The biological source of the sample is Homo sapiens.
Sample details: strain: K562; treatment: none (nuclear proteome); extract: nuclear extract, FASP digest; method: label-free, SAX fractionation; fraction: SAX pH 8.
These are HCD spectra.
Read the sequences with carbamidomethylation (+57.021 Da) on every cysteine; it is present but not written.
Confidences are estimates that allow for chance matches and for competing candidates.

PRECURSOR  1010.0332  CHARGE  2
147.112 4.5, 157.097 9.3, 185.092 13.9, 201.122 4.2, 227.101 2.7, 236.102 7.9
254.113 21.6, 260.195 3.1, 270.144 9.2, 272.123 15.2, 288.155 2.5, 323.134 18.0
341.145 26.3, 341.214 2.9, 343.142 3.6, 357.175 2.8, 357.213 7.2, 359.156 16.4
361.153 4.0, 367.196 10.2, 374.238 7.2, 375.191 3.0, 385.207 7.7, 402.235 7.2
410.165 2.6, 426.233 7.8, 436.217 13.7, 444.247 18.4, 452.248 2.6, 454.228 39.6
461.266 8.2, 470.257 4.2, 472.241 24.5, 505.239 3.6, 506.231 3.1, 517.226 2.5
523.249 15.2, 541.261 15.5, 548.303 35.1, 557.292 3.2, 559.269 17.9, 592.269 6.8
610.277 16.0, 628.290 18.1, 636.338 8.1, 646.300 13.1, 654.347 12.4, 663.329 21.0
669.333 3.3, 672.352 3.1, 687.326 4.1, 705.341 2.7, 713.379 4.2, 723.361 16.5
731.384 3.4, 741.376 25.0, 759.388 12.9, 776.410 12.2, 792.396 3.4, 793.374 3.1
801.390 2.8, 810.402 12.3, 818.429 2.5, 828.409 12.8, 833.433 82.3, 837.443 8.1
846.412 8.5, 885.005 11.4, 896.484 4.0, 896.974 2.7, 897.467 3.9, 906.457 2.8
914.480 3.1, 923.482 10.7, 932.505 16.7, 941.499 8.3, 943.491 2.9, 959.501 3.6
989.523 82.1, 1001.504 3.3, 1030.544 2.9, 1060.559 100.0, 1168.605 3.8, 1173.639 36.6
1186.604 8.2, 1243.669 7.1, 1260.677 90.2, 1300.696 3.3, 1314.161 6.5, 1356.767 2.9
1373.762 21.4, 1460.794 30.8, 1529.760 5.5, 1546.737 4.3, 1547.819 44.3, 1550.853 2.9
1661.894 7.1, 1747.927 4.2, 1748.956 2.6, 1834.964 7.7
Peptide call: SPSSLSSLSIAGVGLDSSNLK
ID confidence: confident
Mods: none
Elemental formula: C85H147N23O33
Precursor mass error: -0.7 ppm
Intensity explained: 75%
Bond coverage: 19 of 20
Protein: Structural maintenance of chromosomes flexible hinge domain-containing protein 1 (SMCHD1, A6NHR9)
Position in protein: 1187-1207
Protein's organism: Homo sapiens
Neutral mass: 2018.052 Da
Fragment matches: 147.11 y1 | 157.10 a2 | 185.09 b2 | 201.12 int. SL | 254.11 b3-18 | 260.20 y2 | 270.14 int. SSL-18 | 272.12 b3 | 288.16 int. SSL | 341.15 b4-18 | 357.21 y3-17 | 359.16 b4 | 374.24 y3 | 385.21 int. PSSL | 444.25 y4-17 | 454.23 b5-18 | 461.27 y4 | 472.24 b5 | 541.26 b6-18 | 548.30 y5 | 559.27 b6 | 628.29 b7-18 | 646.30 b7 | 663.33 y6 | 741.38 b8-18 | 759.39 b8 | 776.41 y7 | 828.41 b9-18 | 833.43 y8 | 846.41 b9 | 914.48 y9-18 | 932.51 y9 | 941.50 b10-18 | 959.50 b10 | 989.52 y10 | 1001.50 precursor-17(2+) | 1030.54 b11 | 1060.56 y11 | 1168.61 b13-18 | 1173.64 y12 | 1260.68 y13 | 1373.76 y14 | 1460.79 y15 | 1547.82 y16 | 1747.93 y18 | 1834.96 y19